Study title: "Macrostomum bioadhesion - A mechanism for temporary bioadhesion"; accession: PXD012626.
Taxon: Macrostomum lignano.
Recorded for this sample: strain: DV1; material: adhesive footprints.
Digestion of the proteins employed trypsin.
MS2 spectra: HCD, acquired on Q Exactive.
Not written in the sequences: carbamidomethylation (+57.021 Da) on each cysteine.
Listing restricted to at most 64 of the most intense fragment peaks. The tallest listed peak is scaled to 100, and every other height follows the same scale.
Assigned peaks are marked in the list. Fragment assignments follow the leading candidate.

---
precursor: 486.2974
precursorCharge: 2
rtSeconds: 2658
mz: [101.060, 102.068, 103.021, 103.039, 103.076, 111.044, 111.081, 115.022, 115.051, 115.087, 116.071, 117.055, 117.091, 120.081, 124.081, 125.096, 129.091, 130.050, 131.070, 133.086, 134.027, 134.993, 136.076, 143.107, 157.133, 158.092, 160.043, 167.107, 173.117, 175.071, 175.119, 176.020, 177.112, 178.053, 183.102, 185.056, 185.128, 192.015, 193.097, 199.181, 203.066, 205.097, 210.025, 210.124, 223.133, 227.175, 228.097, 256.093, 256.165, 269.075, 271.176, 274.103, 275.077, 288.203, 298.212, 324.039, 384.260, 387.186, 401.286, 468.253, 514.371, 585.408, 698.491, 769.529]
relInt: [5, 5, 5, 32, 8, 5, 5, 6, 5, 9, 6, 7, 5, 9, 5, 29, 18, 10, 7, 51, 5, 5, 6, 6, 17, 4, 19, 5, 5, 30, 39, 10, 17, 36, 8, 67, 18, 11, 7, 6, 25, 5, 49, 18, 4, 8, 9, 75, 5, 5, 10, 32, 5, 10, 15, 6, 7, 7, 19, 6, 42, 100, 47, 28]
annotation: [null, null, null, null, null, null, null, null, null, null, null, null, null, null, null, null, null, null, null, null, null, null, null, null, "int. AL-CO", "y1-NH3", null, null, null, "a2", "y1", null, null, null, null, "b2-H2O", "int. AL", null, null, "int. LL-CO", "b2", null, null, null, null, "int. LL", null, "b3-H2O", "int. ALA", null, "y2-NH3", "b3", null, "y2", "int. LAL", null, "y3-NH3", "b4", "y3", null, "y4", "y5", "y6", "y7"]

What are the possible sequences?
DSALALLLR, 99%

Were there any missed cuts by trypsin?
None present.

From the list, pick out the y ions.
y1, y2, y3, y4, y5, y6 and y7.

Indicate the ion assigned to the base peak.
The signal at m/z 585.408 is annotated y5: the last 5 residues (ALLLR), charge 1+.